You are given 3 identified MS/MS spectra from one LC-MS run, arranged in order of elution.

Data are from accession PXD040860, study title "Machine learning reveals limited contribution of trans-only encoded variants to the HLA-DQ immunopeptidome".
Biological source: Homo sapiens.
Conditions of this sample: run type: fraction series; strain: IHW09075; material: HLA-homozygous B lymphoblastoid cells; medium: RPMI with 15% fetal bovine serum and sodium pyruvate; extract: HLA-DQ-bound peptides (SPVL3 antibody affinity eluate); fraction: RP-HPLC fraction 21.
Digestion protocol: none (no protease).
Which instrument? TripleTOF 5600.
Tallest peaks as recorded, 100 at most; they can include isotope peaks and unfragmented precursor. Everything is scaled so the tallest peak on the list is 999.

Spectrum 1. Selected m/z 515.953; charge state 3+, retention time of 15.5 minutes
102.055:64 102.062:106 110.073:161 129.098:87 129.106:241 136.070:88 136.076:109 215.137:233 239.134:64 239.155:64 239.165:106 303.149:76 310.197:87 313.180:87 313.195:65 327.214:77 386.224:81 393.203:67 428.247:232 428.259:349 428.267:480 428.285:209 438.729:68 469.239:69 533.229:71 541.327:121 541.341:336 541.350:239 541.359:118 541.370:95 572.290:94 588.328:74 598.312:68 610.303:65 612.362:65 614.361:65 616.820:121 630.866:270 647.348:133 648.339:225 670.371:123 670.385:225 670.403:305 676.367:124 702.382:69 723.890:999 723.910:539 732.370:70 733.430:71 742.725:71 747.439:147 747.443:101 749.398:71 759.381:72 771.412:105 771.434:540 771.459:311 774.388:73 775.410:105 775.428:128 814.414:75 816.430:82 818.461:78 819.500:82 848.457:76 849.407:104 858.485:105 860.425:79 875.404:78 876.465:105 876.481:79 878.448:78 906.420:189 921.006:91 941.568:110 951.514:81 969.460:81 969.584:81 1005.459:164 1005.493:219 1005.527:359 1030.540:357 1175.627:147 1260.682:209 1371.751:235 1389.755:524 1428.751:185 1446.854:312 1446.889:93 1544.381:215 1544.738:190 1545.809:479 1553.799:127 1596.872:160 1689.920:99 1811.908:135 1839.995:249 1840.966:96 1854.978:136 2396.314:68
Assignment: VGEYRAVTELGRPV
Chance of being right: 0.99
Bond coverage: 12 of 13
Protein: HLA class II histocompatibility antigen, DR beta 3 chain (HLA-DRB3, P79483)
Peak identities:
102.06,Imm-E
129.11,a2
136.08,Imm-Y
215.14,y2
303.15,b5^2+
327.21,int RAV
386.22,y7^2+
428.26,y4
438.73,b8^2+
541.35,y5
588.33,b11^2+
630.87,y11^2+
648.34,a6
670.39,y6
676.37,b6
723.89,y13^2+
771.43,y7
775.41,b7
848.46,a8
876.47,b8
941.57,y9
1005.49,b9
1175.63,b11
1260.68,y11
1371.75,y12-H2O
1389.76,y12
1428.75,b13

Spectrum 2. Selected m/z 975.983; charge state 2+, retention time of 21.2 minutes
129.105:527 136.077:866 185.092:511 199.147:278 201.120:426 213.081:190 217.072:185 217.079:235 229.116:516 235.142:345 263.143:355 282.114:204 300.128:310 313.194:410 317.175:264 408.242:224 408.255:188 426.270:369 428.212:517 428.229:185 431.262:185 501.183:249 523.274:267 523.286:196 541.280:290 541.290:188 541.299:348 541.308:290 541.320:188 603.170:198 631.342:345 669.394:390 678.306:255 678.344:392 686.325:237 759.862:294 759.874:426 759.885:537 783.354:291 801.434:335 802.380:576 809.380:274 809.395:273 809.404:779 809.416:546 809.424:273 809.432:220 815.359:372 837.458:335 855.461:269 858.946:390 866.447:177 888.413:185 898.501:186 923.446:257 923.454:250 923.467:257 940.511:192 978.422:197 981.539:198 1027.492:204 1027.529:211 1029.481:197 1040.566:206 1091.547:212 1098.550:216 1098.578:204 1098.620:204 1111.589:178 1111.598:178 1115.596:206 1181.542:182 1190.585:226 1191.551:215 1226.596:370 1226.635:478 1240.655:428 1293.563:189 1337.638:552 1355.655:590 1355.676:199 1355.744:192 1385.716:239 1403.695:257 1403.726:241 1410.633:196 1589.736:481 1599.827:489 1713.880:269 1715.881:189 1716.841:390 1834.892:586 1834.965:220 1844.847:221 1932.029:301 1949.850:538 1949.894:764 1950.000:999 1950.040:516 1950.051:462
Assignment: DPSKIKWGDAGAEYVVES
Chance of being right: 0.99
Bond coverage: 14 of 17
Protein: Glyceraldehyde-3-phosphate dehydrogenase (GAPDH, P04406)
Peak identities:
136.08,Imm-Y
185.09,a2
213.08,b2
217.08,y2-H2O
282.11,b3-H2O
300.13,b3
426.27,int PSKI
428.21,b4
523.29,b5-H2O
541.28,b10-NH3^2+
541.30,b5
669.39,b6
678.34,b13^2+
759.86,b14^2+
809.40,b15^2+
837.46,b7-H2O
855.46,b7
858.95,b16^2+
923.45,b17^2+
1027.53,b9
1098.55,b10
1226.64,b12
1337.64,b13-H2O
1355.66,b13
1410.63,y13
1599.83,b15-H2O
1716.84,b16

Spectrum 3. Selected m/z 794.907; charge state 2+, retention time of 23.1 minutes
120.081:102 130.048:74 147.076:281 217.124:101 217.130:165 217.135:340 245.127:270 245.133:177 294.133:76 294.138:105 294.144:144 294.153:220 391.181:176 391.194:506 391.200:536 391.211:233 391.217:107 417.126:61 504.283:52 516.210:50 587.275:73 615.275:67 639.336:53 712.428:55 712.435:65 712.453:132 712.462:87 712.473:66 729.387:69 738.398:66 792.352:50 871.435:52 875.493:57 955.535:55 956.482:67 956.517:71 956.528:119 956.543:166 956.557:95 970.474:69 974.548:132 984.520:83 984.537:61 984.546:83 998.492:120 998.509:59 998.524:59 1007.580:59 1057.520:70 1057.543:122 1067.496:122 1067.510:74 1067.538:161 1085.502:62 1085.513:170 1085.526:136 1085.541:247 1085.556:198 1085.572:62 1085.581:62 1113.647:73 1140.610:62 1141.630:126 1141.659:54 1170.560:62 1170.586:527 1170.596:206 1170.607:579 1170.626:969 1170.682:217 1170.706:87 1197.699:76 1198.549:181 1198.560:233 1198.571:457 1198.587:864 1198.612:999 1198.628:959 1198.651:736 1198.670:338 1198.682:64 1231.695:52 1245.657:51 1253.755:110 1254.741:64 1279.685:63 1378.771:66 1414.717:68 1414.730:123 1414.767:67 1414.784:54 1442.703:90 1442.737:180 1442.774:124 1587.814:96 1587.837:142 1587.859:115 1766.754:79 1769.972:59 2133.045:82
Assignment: VDEDGVVRGASIPFQ
Chance of being right: 0.99
Bond coverage: 8 of 14
Protein: Calcium-binding and coiled-coil domain-containing protein 2 (CALCOCO2, Q13137)
Peak identities:
120.08,Imm-F
130.05,y1-NH3
147.08,y1
294.14,y2
391.20,y3
504.28,y4
587.28,a6
615.28,b6
639.34,b13-H2O^2+
875.49,y8
956.53,y9-H2O
974.55,y9
998.49,b10
1057.54,a11
1067.51,b11-H2O
1085.53,b11
1170.63,a12
1198.61,b12
1245.66,y12
1414.73,a14
1442.74,b14